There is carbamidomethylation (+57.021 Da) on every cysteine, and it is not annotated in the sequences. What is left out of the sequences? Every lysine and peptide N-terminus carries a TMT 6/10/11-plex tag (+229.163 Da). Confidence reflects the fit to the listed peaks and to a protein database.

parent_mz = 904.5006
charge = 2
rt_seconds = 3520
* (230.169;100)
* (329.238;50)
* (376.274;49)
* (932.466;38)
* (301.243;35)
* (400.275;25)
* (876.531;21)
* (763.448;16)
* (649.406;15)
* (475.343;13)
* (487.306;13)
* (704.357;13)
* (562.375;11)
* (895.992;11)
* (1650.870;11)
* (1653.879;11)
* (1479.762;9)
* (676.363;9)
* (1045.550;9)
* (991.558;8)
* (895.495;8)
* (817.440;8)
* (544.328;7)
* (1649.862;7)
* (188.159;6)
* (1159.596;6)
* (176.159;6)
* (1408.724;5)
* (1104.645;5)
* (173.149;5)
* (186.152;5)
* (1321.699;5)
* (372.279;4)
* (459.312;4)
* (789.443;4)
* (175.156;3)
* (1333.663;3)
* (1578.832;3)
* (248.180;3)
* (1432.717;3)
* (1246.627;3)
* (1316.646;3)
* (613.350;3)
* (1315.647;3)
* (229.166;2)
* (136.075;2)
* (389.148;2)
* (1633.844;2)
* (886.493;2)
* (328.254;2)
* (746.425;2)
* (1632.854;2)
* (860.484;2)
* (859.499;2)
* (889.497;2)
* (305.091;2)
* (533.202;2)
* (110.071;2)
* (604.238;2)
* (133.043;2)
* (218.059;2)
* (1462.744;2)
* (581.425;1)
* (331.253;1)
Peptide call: VASGCLDINSSVK - high
Bonds covered: 12 of 12
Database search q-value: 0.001
Precursor neutral mass: 1806.987 Da
Specificity: one end was not made by the enzyme
Order taken from the database: none
Explained peaks: tag ion 230.169; b(1) 329.238; y(1) 376.274; b(7) 932.466; a(1) 301.243; b(2) 400.275; y(6) 876.531; y(5) 763.448; y(4) 649.406; y(2) 475.343; b(3) 487.306; b(5) 704.357; y(3) 562.375; prec-NH3 2+ 895.992; y(12) 1479.762; a(5) 676.363; b(8) 1045.550; y(7) 991.558; prec-H2O 2+ 895.495; b(6) 817.440; b(4) 544.328; b(9) 1159.596; y(11) 1408.724; y(8) 1104.645; y(10) 1321.699; a(2) 372.279; a(3) 459.312; a(6) 789.443; b(11) 1333.663; b(12) 1432.717; b(10) 1246.627; b(11)-H2O isotope 1316.646; b(11)-H2O 1315.647; CLD internal 389.148; y(5)-NH3 746.425; y(6)-NH3 859.499; SGC internal 305.091; imm(C(cam)) 133.043; GC internal 218.059; y(12)-NH3 1462.744

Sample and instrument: The sample was obtained from Mus musculus. The sample: material: CD4+ T cell blasts; extract: streptavidin affinity purification; mixed: p110δ-AviTag vs control pull-down, unstimulated vs TCR-stimulated. Digestion was done with trypsin. Note that the data were acquired on Q Exactive Plus with HCD fragmentation.